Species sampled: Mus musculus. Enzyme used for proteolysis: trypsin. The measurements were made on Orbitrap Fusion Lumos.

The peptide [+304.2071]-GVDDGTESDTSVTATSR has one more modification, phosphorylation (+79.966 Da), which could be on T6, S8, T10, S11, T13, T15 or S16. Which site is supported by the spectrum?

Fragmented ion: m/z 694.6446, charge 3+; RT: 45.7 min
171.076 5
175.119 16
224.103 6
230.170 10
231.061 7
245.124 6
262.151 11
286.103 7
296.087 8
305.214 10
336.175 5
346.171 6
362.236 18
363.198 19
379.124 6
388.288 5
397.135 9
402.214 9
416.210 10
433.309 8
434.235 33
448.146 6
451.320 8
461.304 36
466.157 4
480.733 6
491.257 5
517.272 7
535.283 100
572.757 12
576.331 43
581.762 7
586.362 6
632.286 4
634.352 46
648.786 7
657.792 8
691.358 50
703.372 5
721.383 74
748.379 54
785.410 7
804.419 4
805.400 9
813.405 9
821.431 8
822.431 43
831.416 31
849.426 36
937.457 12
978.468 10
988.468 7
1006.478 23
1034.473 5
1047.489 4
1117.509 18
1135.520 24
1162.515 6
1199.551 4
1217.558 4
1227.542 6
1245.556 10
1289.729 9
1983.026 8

The fragment evidence, b6 at 849.426 and b7 at 978.468, agrees with S8 but not with T6. Looking at y8 at 822.431 and y9 at 937.457, the match is with S8, not with T10. Judged by y7 at 721.383, y8 at 822.431 and y9 at 937.457, the fit is to S8 and not to S11. The site turns out to be S8: [+304.2071]-GVDDGTES[+79.9663]DTSVTATSR.

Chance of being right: 99%
Labelled peaks:
175.119  y1
231.061  internal-DD
245.124  y2-NH3
262.151  y2
305.214  tag ion
346.171  y3-NH3
362.236  b1
363.198  y3
433.309  a2
434.235  y4
461.304  b2
517.272  y5-H2O
535.283  y5
576.331  b3
634.352  y6
691.358  b4
703.372  y7-H2O
721.383  y7
748.379  b5
804.419  y8-H2O
805.400  y8-NH3
821.431  a6
822.431  y8
831.416  b6-H2O
849.426  b6
937.457  y9
978.468  b7
1006.478  y10-H3PO4
1047.489  b8-H3PO4
1135.520  y11-H3PO4
1162.515  b9-H3PO4